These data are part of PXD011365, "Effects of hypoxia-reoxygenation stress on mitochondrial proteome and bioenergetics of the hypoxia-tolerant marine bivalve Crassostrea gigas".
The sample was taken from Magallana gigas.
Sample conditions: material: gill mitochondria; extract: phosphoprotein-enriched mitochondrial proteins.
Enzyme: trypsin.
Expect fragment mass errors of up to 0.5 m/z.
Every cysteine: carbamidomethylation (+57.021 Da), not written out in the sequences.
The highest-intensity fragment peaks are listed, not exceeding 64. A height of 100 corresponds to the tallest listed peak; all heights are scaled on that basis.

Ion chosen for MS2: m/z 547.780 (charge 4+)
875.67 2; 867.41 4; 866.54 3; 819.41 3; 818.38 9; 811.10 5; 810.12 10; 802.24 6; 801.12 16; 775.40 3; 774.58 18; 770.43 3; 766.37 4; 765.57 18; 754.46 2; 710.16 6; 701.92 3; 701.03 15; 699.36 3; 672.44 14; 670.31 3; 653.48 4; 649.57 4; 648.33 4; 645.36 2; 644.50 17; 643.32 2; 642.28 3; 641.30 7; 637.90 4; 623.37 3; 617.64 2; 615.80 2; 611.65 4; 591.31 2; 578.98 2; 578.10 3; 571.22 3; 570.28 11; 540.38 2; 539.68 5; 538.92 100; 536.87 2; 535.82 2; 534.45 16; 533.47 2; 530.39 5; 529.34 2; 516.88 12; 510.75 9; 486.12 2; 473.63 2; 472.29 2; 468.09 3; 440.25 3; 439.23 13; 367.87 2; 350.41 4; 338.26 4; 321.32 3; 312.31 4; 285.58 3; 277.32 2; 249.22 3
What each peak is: 338.26 (y2 +YR), 439.23 (y3 +T), 570.28 (y4 +M), 641.30 (y5 +A), 770.43 (y6 +E), 774.58 (b13^2+), 516.88 (b13^3+), 810.12 (b14^2+ +A), 672.44 (b17^3+ +MTY), 644.50 (b11-H2O^2+), 701.03 (b12-H2O^2+), 765.57 (b13-H2O^2+), 534.45 (b14-H2O^3+ or y13^3+), 440.25 (y3 isotope), 642.28 (y5 isotope)
Assignment: EICVSHNRPVLIEAMTYR (confidence 0.99)
Modified residues: only the fixed ones
Chemical formula: C94H154N28O28S2
Monoisotopic mass: 2187.0929 Da
Matched intensity: 38%
Cleavages seen: 6 of 17
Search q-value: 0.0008